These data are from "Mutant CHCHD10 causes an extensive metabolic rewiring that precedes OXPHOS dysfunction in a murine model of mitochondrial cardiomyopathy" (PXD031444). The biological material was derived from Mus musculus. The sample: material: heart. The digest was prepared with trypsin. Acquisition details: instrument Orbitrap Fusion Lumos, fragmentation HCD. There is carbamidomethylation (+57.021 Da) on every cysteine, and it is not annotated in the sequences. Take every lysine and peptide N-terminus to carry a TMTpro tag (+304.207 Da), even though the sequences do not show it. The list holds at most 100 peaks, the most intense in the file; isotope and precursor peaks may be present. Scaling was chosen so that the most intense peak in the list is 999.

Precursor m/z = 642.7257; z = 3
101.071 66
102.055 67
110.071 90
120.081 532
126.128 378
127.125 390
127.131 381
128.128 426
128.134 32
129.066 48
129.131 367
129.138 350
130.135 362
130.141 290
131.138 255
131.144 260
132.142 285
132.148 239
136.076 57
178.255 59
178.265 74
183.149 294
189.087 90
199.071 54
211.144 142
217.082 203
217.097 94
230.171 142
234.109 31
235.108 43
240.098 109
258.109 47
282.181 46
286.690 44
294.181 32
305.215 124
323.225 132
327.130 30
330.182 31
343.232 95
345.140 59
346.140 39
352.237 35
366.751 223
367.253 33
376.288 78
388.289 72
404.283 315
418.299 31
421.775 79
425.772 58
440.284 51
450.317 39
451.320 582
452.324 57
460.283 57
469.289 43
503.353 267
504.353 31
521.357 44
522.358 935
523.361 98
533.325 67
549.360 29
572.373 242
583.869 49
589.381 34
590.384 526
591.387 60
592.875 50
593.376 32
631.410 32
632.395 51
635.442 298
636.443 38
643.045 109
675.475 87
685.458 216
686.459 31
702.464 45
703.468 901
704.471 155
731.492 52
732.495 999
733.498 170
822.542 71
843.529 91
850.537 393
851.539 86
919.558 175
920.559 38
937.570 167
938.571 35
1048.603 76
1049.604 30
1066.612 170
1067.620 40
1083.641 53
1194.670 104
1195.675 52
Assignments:
  732.495 y4
  522.358 y2
  703.468 b4
  451.320 y1
  120.081 imm(F)
  590.384 b3
  128.128 reporter ion
  850.537 b5
  127.125 reporter ion
  127.131 reporter ion
  126.128 reporter ion
  129.131 reporter ion
  130.135 reporter ion
  129.138 reporter ion
  404.283 b1
  635.442 y3
  183.149 int PL-CO
  130.141 reporter ion
  132.142 reporter ion
  503.353 b2
  131.144 reporter ion
  131.138 reporter ion
  572.373 b3-H2O
  132.148 reporter ion
  366.751 y4^2+
  685.458 b4-H2O
  217.082 int SE
  919.558 b6-H2O
  1066.612 b7
  733.498 y4 iso1
  937.570 b6
  704.471 b4 iso1
  211.144 int PL
  305.215 tag ion
  240.098 int EQ-H2O
  1194.670 b8
  523.361 y2 iso1
  217.097 int FS-H2O
  843.529 y5-NH3
  189.087 int SE-CO
  675.475 a4
  851.539 b5 iso1
  376.288 a1
  1048.603 b7-H2O
  822.542 a5
  102.055 imm(E)
  101.071 imm(Q)
  591.387 b3 iso1
  345.140 int SEQ
  452.324 y1 iso1
  199.071 int SE-H2O
  1195.675 b8 iso1
  258.109 int EQ
  282.181 int PLA
  235.108 int FS
  1067.620 b7 iso1
  636.443 y3 iso1
  920.559 b6-H2O iso1
  938.571 b6 iso1
  367.253 y4^2+ iso1
  128.134 reporter ion
  686.459 b4-H2O iso1
  504.353 b2 iso1
  327.130 int SEQ-H2O
  1049.604 b7-H2O iso1
Shortlist:
* VVSLFSEQPLAK | near certain
Modified residues: only the fixed ones
Theoretical neutral mass: 1925.1483 Da
Error: +3.6 ppm
Matched intensity: 87%
Backbone bonds with an ion: 11 of 11
Protein: Small ribosomal subunit protein mS33 (Mrps33, Q9D2R8)
Location: 33-44
Protein's organism: Mus musculus
Residues whose order the peaks leave open: none